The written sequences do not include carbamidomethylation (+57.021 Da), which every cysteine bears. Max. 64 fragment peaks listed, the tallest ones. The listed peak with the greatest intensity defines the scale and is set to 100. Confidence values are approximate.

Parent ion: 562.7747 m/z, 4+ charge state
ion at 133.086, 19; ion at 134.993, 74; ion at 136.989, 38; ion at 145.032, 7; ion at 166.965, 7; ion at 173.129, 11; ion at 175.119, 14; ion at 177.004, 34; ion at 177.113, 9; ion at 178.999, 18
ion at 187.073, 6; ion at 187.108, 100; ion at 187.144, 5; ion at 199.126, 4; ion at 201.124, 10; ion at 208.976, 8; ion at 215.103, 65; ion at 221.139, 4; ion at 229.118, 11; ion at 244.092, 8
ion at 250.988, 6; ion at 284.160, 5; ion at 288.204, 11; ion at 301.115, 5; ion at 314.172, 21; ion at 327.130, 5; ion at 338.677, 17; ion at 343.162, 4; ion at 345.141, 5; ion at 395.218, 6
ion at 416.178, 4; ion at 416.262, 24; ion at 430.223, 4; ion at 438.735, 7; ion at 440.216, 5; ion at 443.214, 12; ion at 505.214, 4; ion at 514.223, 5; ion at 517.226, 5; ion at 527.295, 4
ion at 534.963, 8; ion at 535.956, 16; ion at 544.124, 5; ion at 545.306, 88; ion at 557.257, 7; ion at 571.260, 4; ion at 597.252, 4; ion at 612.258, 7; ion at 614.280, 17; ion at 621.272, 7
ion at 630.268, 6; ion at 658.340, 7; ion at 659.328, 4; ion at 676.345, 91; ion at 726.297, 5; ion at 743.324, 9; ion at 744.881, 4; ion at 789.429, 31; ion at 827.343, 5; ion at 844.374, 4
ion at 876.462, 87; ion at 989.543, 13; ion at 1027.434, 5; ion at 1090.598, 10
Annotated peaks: {"y1 +R": 175.119, "y2 +L": 288.204, "y3 +Q": 416.262, "y4 +E": 545.306, "y5 +M": 676.345, "y5++": 338.677, "y6 +L": 789.429, "y6++": 395.218, "y7 +S": 876.462, "y7++": 438.735, "y8 +L": 989.543, "y9 +T": 1090.598, "b2 +DV": 215.103, "b3 +V": 314.172, "b4 +E": 443.214, "b5 +N": 557.257, "b6 +G": 614.280, "b7 +E": 743.324, "b8 +T": 844.374, "y4-H2O": 527.295, "y5-H2O": 658.340, "y7-NH3++": 430.223, "b6-NH3": 597.252, "b7-NH3": 726.297, "b8-NH3": 827.343, "a2": 187.108, "internal-LS-CO": 173.129, "internal-GE": 187.073, "internal-LS": 201.124, "internal-VE": 229.118, "internal-EN": 244.092, "internal-ENG": 301.115, "internal-DQT-H2O": 327.130, "internal-VEN": 343.162, "internal-DQT": 345.141, "internal-TADQ": 416.178}
First choice: DVVENGETADQTLSLMEQLR (very strong, 99%)
Formula: C92H154N26O37S | Monoisotopic mass: 2247.0689 Da | Bond coverage: 16 of 19 | Organism: Homo sapiens | Measured neutral mass: 2247.070 Da

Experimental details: The sample material stems from Homo sapiens. The sample was digested using trypsin. Precursors were fragmented using HCD.